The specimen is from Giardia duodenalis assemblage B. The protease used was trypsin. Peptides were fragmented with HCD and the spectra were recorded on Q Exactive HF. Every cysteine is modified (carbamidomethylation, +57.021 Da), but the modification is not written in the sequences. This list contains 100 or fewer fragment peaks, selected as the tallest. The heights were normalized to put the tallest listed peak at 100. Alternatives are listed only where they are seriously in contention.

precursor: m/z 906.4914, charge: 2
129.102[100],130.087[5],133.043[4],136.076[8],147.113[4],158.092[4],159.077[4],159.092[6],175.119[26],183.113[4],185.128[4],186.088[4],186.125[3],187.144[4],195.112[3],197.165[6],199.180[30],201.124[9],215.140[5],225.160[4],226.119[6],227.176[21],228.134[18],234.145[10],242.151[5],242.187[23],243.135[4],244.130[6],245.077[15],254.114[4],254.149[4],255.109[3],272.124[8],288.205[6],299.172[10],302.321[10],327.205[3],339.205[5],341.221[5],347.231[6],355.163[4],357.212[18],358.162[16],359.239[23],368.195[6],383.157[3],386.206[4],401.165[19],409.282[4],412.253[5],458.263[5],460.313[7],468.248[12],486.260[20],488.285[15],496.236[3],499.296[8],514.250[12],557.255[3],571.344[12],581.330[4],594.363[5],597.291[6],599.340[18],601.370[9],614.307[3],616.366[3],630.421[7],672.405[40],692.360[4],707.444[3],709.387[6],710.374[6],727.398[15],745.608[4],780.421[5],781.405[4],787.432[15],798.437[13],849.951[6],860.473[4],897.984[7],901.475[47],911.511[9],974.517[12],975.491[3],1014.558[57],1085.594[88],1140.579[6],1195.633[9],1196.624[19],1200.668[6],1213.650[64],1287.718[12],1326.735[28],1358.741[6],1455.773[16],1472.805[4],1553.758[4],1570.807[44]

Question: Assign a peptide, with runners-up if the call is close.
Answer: LKDELQALNDALEALR
Confidence: probable, 90%

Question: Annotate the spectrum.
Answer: {"175.119": "y1 +R", "288.205": "y2 +L", "359.239": "y3 +A", "488.285": "y4 +E", "601.370": "y5 +L", "672.405": "y6 +A", "787.432": "y7 +D", "901.475": "y8 +N", "1014.558": "y9 +L", "1085.594": "y10 +A", "1213.650": "y11 +Q", "1326.735": "y12 +L", "1455.773": "y13 +E", "1570.807": "y14 +D", "849.951": "y15 2+ +K", "242.187": "b2 +LK", "357.212": "b3 +D", "486.260": "b4 +E", "599.340": "b5 +L", "727.398": "b6 +Q", "798.437": "b7 +A", "911.511": "b8 +L", "1140.579": "b10 +ND", "158.092": "y1-NH3", "1195.633": "y11-H2O", "1196.624": "y11-NH3", "225.160": "b2-NH3", "339.205": "b3-H2O", "468.248": "b4-H2O", "581.330": "b5-H2O", "709.387": "b6-H2O", "710.374": "b6-NH3", "780.421": "b7-H2O", "781.405": "b7-NH3", "458.263": "a4", "571.344": "a5", "897.984": "p-NH3 2+", "185.128": "AL internal", "215.140": "EL-CO internal", "228.134": "LN internal", "242.151": "LQ internal", "243.135": "EL internal", "244.130": "KD internal", "245.077": "DE internal", "299.172": "ALN internal", "358.162": "DEL internal"}
Likely co-fragmented peptide: LILNASILNDDGILLSK, 2+, precursor 906.53. Ions: y1 147.113, b2 227.176, y2 234.145, y3 347.231, y4 460.313, y6 630.421, y8 860.473, y9 974.517, y12 1287.718